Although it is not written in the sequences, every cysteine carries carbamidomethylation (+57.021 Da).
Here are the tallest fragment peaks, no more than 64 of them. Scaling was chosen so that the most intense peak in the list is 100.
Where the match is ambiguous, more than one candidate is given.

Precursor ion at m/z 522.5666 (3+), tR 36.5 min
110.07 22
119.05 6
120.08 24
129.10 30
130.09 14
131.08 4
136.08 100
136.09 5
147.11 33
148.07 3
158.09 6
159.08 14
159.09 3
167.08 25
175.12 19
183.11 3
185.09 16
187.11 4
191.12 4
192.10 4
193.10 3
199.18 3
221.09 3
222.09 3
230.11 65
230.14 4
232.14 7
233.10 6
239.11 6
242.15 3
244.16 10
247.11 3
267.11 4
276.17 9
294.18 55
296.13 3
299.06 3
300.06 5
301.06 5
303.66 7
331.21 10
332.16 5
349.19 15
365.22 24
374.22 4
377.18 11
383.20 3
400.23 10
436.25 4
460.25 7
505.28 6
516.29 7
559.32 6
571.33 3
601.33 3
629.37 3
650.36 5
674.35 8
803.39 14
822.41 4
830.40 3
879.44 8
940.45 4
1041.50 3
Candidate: EMYTTHEDVEVGR
Certainty: 0.99
Mods: none; Explained intensity: 30%; Backbone bonds with an ion: 9 of 12; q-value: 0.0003; Neutral mass: 1564.678 Da; Residues the ladder does not order: E1-T4
Labelled peaks: imm H = 110.07 | imm Y = 136.08 | y1-NH3 = 158.09 | y1 = 175.12 | y2 = 232.14 | a2 = 233.10 | y3 = 331.21 | y4 = 460.25 | y5 = 559.32 | y6 = 674.35 | y7 = 803.39 | y8 = 940.45 | y9 = 1041.50

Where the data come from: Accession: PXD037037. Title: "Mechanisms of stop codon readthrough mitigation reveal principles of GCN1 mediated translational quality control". The study covers Caenorhabditis elegans and Homo sapiens. Protease: trypsin. MS2 spectra: HCD, acquired on Q Exactive HF.